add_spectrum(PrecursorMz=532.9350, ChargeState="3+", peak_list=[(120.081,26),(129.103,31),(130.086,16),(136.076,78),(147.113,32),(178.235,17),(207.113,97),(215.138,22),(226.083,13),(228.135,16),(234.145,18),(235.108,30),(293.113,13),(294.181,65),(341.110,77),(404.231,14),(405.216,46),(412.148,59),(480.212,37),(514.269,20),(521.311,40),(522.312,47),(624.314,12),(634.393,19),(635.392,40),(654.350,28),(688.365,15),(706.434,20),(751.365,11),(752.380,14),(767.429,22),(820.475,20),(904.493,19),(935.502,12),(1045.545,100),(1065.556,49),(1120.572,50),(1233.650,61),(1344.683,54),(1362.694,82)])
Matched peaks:
- 147.113: y1
- 234.145: y2
- 654.350: y6
- 767.429: y7
- 904.493: y8
- 1120.572: y10
- 1233.650: y11
- 1362.694: y12
- 235.108: b2
- 129.103: y1-H2O
- 130.086: y1-NH3
- 1344.683: y12-H2O
- 207.113: a2
- 215.138: internal IT
- 293.113: internal YE
- 120.081: imm F
- 136.076: imm Y
Interpretation: AYEITDHLATTFSK [99%]
PTMs: none
Chemical formula: C72H109N17O24
Calculated mass: 1595.7831 Da
Mass error: +0.0 ppm
Share of listed intensity explained: 47%
Bonds covered: 8 of 13
Source protein: Importin-7 isoform X1 (LOC113508374, A0A7E5X1V3)
Location: 579-592
Observed mass: 1595.783 Da
Cleavage: one end was not made by the enzyme
Order not fixed by the main ion series: A1-Y2, T5-D6, A9-F12

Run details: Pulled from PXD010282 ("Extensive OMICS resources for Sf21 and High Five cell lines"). Species listed for the study: Spodoptera frugiperda and Trichoplusia ni. Sample conditions: strain: High Five; material: cells; extract: tryptic peptides, high pH reversed-phase prefractionated; method: MaxQuant Andromeda peak list, HCD FTMS. enzyme=trypsin. Charge deconvolution was applied to those fragments whose charge was readable.